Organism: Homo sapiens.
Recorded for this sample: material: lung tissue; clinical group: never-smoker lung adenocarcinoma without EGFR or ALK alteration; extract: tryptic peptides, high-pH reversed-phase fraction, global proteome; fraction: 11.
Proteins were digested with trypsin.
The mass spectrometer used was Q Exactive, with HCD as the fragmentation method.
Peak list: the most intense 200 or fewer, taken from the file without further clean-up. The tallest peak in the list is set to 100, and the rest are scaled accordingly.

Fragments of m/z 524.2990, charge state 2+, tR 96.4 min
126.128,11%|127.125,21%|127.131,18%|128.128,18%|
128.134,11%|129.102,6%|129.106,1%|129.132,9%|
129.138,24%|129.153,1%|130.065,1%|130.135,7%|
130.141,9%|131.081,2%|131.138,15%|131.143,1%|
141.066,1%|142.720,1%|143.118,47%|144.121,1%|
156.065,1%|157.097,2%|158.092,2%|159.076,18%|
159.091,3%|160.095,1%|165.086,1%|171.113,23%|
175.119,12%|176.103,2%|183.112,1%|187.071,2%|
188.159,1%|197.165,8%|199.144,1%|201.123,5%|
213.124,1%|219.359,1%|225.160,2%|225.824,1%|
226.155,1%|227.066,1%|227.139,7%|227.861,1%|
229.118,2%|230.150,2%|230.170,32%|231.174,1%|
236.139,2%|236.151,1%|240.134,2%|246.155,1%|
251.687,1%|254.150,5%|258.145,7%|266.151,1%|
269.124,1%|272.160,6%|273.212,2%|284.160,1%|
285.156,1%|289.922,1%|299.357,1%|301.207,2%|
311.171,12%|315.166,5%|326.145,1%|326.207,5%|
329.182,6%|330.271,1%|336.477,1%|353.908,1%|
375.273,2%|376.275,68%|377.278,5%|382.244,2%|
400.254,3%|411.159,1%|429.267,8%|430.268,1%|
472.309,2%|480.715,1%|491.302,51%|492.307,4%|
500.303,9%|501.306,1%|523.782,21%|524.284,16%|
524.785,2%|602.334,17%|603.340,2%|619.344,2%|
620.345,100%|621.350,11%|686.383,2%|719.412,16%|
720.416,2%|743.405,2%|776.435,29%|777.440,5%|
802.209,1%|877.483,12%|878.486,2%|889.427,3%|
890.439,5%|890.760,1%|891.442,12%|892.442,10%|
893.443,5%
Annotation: 376.275 (y1) | 491.302 (y2) | 620.345 (y3) | 719.412 (y4) | 776.435 (y5) | 877.483 (y6) | 171.113 (b2) | 272.160 (b3) | 329.182 (b4) | 602.334 (y3-H2O) | 254.150 (b3-H2O) | 311.171 (b4-H2O) | 143.118 (a2) | 129.102 (GV-CO internal) | 131.081 (TG-CO internal) | 141.066 (TG-H2O internal) | 157.097 (GV internal) | 159.076 (TG internal) | 201.123 (VE-CO internal) | 229.118 (VE internal) | 240.134 (TGV-H2O internal) | 258.145 (TGV internal) | 230.170 (tag ion) | 126.128 (tag reporter) | 127.125 (tag reporter) | 127.131 (tag reporter) | 128.128 (tag reporter) | 128.134 (tag reporter) | 129.132 (tag reporter) | 129.138 (tag reporter) | 130.135 (tag reporter) | 130.141 (tag reporter) | 131.138 (tag reporter) | 131.143 (tag reporter) | 144.121 (a2 M+1) | 231.174 (tag ion M+1) | 377.278 (y1 M+1) | 492.307 (y2 M+1) | 603.340 (y3-H2O M+1) | 621.350 (y3 M+1) | 720.416 (y4 M+1) | 777.440 (y5 M+1) | 878.486 (y6 M+1)
Leading candidate: GITGVEDK(tmt), probability 0.99
PTMs: a TMT 6/10/11-plex tag on K8 | Calculated mass: 1046.5811 Da | Organism: Homo sapiens | Observed mass: 1046.583 Da | Stretches of unproven order: G1-I2